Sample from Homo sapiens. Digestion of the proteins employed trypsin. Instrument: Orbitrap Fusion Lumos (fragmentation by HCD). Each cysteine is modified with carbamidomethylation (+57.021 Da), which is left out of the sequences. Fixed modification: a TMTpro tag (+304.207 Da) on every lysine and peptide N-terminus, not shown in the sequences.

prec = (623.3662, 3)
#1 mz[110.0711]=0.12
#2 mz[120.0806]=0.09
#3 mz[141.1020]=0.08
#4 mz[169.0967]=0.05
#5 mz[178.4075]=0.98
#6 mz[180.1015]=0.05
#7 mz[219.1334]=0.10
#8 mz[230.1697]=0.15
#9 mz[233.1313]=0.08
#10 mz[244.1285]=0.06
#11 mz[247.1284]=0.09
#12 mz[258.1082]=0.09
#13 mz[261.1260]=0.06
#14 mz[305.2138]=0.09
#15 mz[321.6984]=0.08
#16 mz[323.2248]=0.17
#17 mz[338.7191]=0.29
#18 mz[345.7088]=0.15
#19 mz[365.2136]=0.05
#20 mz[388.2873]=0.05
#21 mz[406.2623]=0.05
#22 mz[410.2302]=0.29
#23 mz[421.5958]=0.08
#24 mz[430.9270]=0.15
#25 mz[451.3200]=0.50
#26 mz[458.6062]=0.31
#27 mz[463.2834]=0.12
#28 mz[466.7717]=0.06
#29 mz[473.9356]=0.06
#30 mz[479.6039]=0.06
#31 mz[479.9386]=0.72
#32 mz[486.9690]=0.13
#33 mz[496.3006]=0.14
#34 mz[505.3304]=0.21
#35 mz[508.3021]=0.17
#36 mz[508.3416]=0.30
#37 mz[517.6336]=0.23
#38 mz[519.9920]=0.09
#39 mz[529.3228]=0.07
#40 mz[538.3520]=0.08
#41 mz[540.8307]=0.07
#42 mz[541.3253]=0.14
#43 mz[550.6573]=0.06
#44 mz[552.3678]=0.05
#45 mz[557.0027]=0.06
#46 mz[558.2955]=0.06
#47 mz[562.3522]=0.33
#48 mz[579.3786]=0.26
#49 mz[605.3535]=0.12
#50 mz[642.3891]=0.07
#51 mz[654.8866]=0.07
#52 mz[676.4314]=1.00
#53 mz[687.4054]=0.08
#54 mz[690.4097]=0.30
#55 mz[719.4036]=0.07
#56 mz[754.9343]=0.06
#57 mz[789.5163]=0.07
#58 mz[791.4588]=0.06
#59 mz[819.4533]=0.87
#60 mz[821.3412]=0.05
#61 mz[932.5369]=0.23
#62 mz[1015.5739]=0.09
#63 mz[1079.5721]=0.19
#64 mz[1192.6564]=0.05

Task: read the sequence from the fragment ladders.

Charge 3+ and m/z 623.3662 put the neutral mass of the precursor at 1867.077 Da.

Starting from water plus a proton (19.018), the y series reads from the C-terminus:
y1 451.3200: +432.3022 = K(+304.21)
y2 508.3416: +57.0216 = G
y3 579.3786: +71.0370 = A
y4 676.4314: +97.0528 = P
y5 789.5163: +113.0849 = L/I
Last y ion to MH+: 1078.57 = an unread stretch

The b ladder begins at 1.007 (a proton) and is read from the N-terminus:
b2 463.2834: +462.2761 = maybe A + S, or G + T, after taking off the terminal +304.21; order not shown
b3 562.3522: +99.0688 = V
b4 690.4097: +128.0575 = Q
b5 819.4533: +129.0436 = E
b6 932.5369: +113.0836 = L/I
b7 1079.5721: +147.0352 = M(+15.99)
b8 1192.6564: +113.0843 = L/I

The steps fix [gap 462.2761]VQELM[+15.9949]LPAGK, where a mass stands for residues that they leave open. Mass does not tell L from I, so L stands for either.

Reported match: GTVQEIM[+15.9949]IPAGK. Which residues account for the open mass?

The gap of 462.2761 is [+304.2071]-GT, calculated 462.276.
The whole peptide comes to 1867.073 Da, against 1867.077 measured.

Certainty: confident
Annotated peaks:
- y(4), 676.4314
- b(5), 819.4533
- y(1), 451.3200
- b(3), 562.3522
- b(4), 690.4097
- y(2), 508.3416
- y(4)++, 338.7191
- y(3), 579.3786
- b(6), 932.5369
- b(7), 1079.5721
- b(2), 463.2834
- internal QE, 258.1082
- intact tag, 305.2138
- b(7)-CH4SO, 1015.5739
- internal PA-CO, 141.1020
- internal IM[+15.9949]-CO, 233.1313
- y(5), 789.5163
- internal IM[+15.9949], 261.1260
- a(5), 791.4588
- b(8), 1192.6564
- internal PA, 169.0967